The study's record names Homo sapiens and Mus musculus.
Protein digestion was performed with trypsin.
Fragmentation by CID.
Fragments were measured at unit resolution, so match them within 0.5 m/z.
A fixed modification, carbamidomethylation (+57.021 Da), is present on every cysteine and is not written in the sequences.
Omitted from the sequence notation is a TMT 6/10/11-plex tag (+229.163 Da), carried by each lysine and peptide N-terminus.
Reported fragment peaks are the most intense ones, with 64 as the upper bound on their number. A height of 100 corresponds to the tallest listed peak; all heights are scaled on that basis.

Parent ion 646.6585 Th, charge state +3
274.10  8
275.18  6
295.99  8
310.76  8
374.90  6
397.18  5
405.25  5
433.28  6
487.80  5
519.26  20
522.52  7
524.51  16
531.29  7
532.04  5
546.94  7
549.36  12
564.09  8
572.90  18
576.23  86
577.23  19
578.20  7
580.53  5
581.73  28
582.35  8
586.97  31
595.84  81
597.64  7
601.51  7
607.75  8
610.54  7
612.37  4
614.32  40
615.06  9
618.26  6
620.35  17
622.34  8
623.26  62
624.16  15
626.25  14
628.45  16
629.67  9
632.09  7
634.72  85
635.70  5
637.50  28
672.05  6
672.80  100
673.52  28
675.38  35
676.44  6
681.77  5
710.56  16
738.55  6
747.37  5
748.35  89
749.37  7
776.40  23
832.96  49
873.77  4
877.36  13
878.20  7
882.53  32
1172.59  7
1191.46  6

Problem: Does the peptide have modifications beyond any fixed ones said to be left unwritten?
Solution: The answer is yes: oxidation on M1.

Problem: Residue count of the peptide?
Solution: It has 16 residues.

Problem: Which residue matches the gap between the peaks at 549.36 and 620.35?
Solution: That is a gap of 70.99, so it matches alanine (A) (residue mass 71.04).

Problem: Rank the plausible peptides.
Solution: M[Oxidation]TAAQPSETTVGNMVR (firm, 99%)

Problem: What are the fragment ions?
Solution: 274.10 [y(2)]; 310.76 [b(4)^2+]; 405.25 [y(3)]; 519.26 [y(4)]; 549.36 [b(3)]; 572.90 [b(9)-H2O^2+]; 576.23 [y(5)]; 577.23 [y(5) iso1]; 581.73 [b(9)^2+]; 586.97 [y(11)-H2O^2+]; 595.84 [y(11)^2+]; 620.35 [b(4)]; 623.26 [b(10)-H2O^2+]; 672.80 [b(11)-H2O^2+]; 675.38 [y(6)]; 676.44 [y(6) iso1]; 681.77 [b(11)^2+]; 710.56 [b(12)^2+]; 748.35 [b(5)]; 749.37 [b(5) iso1]; 776.40 [y(7)]; 832.96 [b(14)^2+]; 877.36 [y(8)]; 878.20 [y(8) iso1]; 882.53 [b(15)^2+]; 1172.59 [y(11)-H2O]

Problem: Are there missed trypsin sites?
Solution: None.

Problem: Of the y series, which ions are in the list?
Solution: y2, y3, y4, y5, y6, y7, y8 and y11.

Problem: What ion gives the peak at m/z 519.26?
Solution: It is y(4) at m/z 519.26: the last 4 residues (NMVR), charge 1+.